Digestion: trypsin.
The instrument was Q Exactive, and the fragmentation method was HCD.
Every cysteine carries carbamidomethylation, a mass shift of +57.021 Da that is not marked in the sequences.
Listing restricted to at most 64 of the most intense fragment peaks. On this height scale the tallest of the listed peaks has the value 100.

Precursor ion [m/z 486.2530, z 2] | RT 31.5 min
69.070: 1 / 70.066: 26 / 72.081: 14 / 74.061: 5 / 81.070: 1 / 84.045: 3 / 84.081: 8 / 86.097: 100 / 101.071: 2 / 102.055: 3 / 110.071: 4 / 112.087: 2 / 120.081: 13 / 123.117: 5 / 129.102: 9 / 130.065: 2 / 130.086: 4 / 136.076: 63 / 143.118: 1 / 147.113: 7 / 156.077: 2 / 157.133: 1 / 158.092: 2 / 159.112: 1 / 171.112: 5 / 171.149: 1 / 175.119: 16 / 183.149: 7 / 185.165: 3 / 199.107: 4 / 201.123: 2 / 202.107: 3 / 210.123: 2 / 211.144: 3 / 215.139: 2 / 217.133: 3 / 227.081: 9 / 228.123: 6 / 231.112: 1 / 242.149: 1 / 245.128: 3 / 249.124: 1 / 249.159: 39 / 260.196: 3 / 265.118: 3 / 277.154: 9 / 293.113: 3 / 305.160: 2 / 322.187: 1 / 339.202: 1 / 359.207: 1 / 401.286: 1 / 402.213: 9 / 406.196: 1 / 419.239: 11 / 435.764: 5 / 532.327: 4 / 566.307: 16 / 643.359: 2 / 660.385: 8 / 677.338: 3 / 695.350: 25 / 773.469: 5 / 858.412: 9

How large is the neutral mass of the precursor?
Result 970.491 Da; calc: (m/z − 1.00728) × 2.

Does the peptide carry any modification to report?
Yes, the peptide bears deamidation on Q3.

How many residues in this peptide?
Peptide length = 7 residues.

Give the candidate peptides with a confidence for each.
LYQ(deam)FPFR
Probability: 0.99

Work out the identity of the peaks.
P immonium: 70.066
L/I immonium: 86.097
R-NH3 immonium: 112.087
F immonium: 120.081
Y immonium: 136.076
y1-NH3: 158.092
y1: 175.119
internal FP-CO: 217.133
internal FP: 245.128
a2: 249.159
internal YQ(deam)-CO: 265.118
b2: 277.154
internal YQ(deam): 293.113
y2-NH3: 305.160
y2: 322.187
y3-NH3: 402.213
b3: 406.196
y3: 419.239
y4: 566.307
y5: 695.350
y6: 858.412